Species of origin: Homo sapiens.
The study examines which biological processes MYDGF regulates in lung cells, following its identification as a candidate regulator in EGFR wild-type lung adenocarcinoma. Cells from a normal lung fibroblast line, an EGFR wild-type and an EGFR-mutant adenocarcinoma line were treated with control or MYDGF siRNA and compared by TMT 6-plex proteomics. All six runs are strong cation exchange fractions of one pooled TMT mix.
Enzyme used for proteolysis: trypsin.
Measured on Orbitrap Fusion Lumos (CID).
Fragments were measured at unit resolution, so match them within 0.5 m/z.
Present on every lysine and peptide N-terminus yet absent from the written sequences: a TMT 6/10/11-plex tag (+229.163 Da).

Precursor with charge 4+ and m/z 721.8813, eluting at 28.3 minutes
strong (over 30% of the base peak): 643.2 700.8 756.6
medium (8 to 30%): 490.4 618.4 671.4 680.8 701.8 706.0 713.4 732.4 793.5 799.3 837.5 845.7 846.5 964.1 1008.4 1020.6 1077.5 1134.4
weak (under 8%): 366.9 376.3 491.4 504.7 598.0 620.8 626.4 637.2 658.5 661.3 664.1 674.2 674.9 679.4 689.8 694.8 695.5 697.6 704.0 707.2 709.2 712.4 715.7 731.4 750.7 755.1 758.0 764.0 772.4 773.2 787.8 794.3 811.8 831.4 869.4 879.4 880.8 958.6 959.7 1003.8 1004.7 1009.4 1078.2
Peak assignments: 376.3 (y1); 490.4 (y2); 491.4 (y2 iso1); 618.4 (y3); 661.3 (b4); 671.4 (b9²⁺); 713.4 (y4-H2O); 731.4 (y4); 732.4 (b5); 879.4 (b6); 958.6 (y6); 959.7 (y6 iso1); 964.1 (b12²⁺); 1003.8 (y12²⁺); 1008.4 (b7); 1009.4 (b7 iso1); 1020.6 (b13²⁺); 1077.5 (b14²⁺ or y13²⁺); 1134.4 (b15²⁺)
First choice: STNEAM(ox)EWM(ox)NNKLNLQNK (prob. 99%)
Modifications: oxidation on M6 and oxidation on M9 | Chemical formula: C114[13C]12H205N30[15N]3O39S2 | Precursor mass error: +4.6 ppm | Backbone bonds with an ion: 11 of 17 | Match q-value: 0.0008 | Protein match: Heat shock 70 kDa protein 4 (HSPA4, P34932) | Species: Homo sapiens | Measured neutral mass: 2883.496 Da | Residues the ladder does not order: S1-E4, W8-M9, N10-K12